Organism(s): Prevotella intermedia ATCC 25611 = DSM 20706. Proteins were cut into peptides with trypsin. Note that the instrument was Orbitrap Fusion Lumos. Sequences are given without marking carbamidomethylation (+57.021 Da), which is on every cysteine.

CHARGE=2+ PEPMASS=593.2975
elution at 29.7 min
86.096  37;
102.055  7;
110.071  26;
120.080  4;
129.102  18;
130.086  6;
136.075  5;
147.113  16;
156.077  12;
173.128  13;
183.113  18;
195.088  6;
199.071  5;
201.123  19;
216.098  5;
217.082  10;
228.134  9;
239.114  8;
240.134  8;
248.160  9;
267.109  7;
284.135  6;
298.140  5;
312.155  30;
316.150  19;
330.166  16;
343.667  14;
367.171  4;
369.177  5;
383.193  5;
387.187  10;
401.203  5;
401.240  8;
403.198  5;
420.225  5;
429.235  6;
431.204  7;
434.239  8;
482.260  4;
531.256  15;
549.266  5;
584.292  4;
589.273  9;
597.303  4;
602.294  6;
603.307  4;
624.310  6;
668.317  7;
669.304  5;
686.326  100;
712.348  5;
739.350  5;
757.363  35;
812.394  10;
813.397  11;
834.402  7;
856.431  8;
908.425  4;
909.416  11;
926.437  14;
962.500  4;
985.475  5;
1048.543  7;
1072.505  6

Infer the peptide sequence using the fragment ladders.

Given a precursor m/z of 593.2975 and a charge of 2+, the neutral mass equals 1184.580 Da.

y series, read from the C-terminus, beginning at water plus a proton (19.018):
y1 156.077: +137.059 = H
y2 284.135: +128.058 = Q
y3 431.204: +147.069 = F
y5 589.273: +158.069 = a gap that could be A + S, or G + T
y6 686.326: +97.053 = P
y7 757.363: +71.037 = A
y8 856.431: +99.068 = V
y9 985.475: +129.044 = E
y10 1072.505: +87.030 = S
The gap from the last y ion to the whole peptide (MH+) is 113.08, which corresponds to L/I

b series, N-terminal end first, starting from the mass of a proton (1.007):
b2 201.123: +200.116 = a gap that could be L/I + S, or T + V
b3 330.166: +129.043 = E
b4 429.235: +99.069 = V

These singly charged ions give only part of the sequence: LSEVAP<gap 158.069>FQH. L is written for L/I.

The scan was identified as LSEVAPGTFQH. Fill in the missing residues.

158.069 = GT (calculated 158.069)
Total: 1184.583 Da calculated, 1184.580 Da from the precursor.

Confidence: 0.99
Fragment assignments: y(1) at 156.077 | y(2) at 284.135 | y(3) at 431.204 | y(5) at 589.273 | y(6) at 686.326 | y(6) 2+ at 343.667 | y(7) at 757.363 | y(8) at 856.431 | y(9) at 985.475 | y(10) at 1072.505 | b(2) at 201.123 | b(3) at 330.166 | b(4) at 429.235 | y(2)-NH3 at 267.109 | y(6)-H2O at 668.317 | y(6)-NH3 at 669.304 | y(7)-H2O at 739.350 | b(2)-H2O at 183.113 | b(3)-H2O at 312.155 | b(5)-H2O at 482.260 | a(2) at 173.128 | a(4) at 401.240 | p-H2O 2+ at 584.292 | int. SE-H2O at 199.071 | int. SE at 217.082 | int. SEV-H2O at 298.140 | int. SEV at 316.150 | int. SEVA at 387.187 | int. PGTF at 403.198 | int. PGTFQ at 531.256 | imm. L/I at 86.096 | imm. E at 102.055 | imm. H at 110.071 | imm. F at 120.080